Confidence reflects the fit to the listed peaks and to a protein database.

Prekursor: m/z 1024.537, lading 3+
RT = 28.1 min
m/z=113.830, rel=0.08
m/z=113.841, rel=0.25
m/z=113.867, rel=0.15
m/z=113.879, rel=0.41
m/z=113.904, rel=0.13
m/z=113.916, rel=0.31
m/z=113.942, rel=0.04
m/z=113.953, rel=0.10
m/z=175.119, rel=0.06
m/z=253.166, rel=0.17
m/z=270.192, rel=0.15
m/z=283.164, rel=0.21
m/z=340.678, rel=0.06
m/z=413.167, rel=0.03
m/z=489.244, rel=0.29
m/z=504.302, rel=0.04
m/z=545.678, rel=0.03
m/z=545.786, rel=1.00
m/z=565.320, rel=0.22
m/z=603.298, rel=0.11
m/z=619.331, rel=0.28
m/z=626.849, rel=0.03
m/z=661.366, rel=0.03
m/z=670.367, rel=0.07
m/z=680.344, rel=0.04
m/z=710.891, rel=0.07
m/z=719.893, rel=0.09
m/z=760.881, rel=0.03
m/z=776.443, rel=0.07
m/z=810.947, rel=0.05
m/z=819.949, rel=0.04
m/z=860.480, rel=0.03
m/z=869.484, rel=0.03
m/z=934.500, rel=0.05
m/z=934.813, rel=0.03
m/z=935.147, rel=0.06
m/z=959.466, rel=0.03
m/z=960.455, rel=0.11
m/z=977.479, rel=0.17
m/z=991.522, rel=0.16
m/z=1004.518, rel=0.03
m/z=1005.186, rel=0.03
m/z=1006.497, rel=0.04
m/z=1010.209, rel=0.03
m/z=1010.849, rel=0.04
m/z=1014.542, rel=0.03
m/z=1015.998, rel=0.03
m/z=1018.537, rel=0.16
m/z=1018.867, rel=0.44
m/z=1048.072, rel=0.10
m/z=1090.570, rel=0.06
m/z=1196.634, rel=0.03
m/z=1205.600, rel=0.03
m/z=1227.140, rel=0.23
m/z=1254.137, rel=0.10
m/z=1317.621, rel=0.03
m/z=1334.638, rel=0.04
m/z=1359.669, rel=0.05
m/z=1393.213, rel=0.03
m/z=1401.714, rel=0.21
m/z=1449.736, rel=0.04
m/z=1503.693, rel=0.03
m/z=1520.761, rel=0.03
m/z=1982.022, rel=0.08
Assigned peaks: 175.119: y(1); 565.320: y(4); 283.164: y(4)(2+); 680.344: y(5); 340.678: y(5)(2+); 977.479: y(8); 489.244: y(8)(2+); 1090.570: y(9); 545.786: y(9)(2+); 1205.600: y(10); 603.298: y(10)(2+); 1334.638: y(11); 1520.761: y(13); 760.881: y(13)(2+); 1227.140: y(22)(2+); 1401.714: y(25)(2+); 934.813: y(25)(3+); 270.192: b(2); 504.302: b(4); 619.331: b(5); 626.849: b(11)(2+); 670.367: b(12)(2+); 719.893: b(13)(2+); 776.443: b(14)(2+); 819.949: b(15)(2+); 869.484: b(16)(2+); 1982.022: b(18); 991.522: b(18)(2+); 1048.072: b(19)(2+); 1196.634: b(22)(2+); 1254.137: b(23)(2+); 959.466: y(8)-H2O; 960.455: y(8)-NH3; 1317.621: y(11)-NH3; 1503.693: y(13)-NH3; 1015.998: y(19)-H2O(2+); 1393.213: y(25)-NH3(2+); 253.166: b(2)-NH3; 661.366: b(12)-H2O(2+); 710.891: b(13)-H2O(2+); 810.947: b(15)-H2O(2+); 860.480: b(16)-H2O(2+); 1018.537: parent-H2O(3+); 1018.867: parent-NH3(3+); 413.167: internal PAED; 935.147: y(25)(3+) M+1
Best match: LRPHDKYLSAASVISVEDIPAEDYRAR
Posterior probability: 99%
Modifications: none
Bond coverage: 15 of 26
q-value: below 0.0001
Protein's organism: Akkermansia muciniphila
Order not shown by the fragments: L1-R2, P3-H4, K6-A11, P20-E22, Y24-A26

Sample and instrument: Material from Akkermansia muciniphila ATCC BAA-835 was analysed. Proteins were proteolysed with trypsin. The instrument was Orbitrap Exploris 480, and the fragmentation method was HCD.